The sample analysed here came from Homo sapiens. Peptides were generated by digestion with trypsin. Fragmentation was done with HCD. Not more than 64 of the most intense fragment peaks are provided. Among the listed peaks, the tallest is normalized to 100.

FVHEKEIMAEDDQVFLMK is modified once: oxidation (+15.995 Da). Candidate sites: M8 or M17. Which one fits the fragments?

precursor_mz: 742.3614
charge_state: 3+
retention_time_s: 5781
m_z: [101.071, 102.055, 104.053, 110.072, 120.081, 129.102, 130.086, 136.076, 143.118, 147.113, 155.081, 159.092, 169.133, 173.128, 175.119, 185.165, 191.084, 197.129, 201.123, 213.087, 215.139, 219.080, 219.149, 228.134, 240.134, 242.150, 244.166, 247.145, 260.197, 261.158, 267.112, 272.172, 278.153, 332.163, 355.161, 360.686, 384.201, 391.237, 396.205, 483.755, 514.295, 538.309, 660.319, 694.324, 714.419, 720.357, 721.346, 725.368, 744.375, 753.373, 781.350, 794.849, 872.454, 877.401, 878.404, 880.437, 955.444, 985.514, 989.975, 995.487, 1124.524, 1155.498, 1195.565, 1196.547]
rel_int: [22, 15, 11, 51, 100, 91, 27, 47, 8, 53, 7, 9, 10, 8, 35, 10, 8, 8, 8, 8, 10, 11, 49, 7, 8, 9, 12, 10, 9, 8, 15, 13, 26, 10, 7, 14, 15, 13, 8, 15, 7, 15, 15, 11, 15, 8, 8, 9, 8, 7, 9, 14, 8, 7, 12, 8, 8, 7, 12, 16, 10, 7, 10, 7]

A modification at M8 accounts for y2 at 278.153, y4 at 538.309 and y8 at 995.487, whereas one at M17 does not. It sits on M8: FVHEKEIM(+15.99)AEDDQVFLMK.

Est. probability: 0.99
Annotation:
y1 +K	147.11
y2 +M	278.15
y3 +L	391.24
y4 +F	538.31
y8	995.49
y9 +E	1124.52
y10 +A	1195.57
y16++	989.98
b2 +FV	247.15
b3 +H	384.20
b13++	794.85
y1-H2O	129.10
y1-NH3	130.09
a2	219.15
M(+15.99)A-CO internal	191.08
M(+15.99)A internal	219.08
QV internal	228.13
FL internal	261.16
IM(+15.99)A internal	332.16
imm(Q)	101.07
imm(E)	102.06
imm(M)	104.05
imm(H)	110.07
imm(F)	120.08